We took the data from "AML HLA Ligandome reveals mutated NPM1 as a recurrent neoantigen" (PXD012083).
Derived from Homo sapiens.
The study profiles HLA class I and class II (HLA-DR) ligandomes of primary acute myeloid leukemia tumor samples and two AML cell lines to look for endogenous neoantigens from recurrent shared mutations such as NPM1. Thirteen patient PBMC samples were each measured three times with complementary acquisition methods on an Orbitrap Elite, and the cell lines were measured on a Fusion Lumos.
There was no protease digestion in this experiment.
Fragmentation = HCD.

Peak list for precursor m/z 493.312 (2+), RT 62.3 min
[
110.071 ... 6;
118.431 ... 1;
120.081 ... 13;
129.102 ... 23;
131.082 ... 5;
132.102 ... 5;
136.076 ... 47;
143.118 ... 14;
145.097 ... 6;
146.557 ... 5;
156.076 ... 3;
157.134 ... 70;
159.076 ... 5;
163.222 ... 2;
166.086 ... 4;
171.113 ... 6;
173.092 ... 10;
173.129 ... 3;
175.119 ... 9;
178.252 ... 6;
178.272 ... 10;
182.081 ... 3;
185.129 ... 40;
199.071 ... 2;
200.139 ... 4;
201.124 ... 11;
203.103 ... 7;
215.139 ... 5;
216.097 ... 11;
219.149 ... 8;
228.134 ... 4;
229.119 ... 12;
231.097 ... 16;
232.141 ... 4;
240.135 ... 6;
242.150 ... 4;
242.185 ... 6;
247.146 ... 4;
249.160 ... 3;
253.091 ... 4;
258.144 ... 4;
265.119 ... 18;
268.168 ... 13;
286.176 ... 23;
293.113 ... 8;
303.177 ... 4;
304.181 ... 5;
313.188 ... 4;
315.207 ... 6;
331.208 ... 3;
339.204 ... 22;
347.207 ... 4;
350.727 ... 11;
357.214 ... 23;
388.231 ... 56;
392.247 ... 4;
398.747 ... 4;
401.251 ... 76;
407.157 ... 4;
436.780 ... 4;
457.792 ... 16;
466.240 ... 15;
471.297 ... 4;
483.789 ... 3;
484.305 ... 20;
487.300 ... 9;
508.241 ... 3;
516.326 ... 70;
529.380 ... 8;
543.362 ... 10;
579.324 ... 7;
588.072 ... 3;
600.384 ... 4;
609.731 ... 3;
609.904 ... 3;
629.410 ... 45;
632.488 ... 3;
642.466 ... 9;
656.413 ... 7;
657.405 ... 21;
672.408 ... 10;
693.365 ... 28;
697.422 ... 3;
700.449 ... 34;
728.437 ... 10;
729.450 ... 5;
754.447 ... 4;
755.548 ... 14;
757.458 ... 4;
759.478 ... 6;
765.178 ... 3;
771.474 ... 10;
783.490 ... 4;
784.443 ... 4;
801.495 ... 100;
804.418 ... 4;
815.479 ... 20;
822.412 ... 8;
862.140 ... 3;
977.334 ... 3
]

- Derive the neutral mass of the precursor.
  The expression (m/z − 1.00728) × 2 evaluates to 984.609 Da.

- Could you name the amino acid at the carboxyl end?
  Arginine, R.

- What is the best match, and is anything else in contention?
  AITAIKGVGR
Match probability: 99%

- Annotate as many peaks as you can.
  y8+ at 801.495 | y8++ at 401.251 | a2+ at 157.134 | y5+ at 516.326 | y4+ at 388.231 | y6+ at 629.410 | b2+ at 185.129 | y7+ at 700.449 | b3+ at 286.176 | b4+ at 357.214 | b4-H2O+ at 339.204 | prec-H2O++ at 484.305 | y9++ at 457.792 | b3-H2O+ at 268.168 | y7++ at 350.727 | internal TA at 173.092 | y1+ at 175.119 | y6++ at 315.207 | internal IK at 242.185 | internal TA-CO at 145.097 | internal IT at 215.139 | y8-H2O++ at 392.247 | y2+ at 232.141 | y8-H2O+ at 783.490 | y3+ at 331.208

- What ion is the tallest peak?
  Assignment for m/z 801.495: y8+, i.e. the last 8 residues (TAIKGVGR), charge 1+.

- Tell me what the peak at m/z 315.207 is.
  You are looking at y6++ at m/z 315.207, which corresponds to the last 6 residues (IKGVGR), charge 2+.

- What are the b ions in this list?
  b2, b3 and b4.

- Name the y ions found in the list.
  y1, y2, y3, y4, y5, y6, y7, y8 and y9.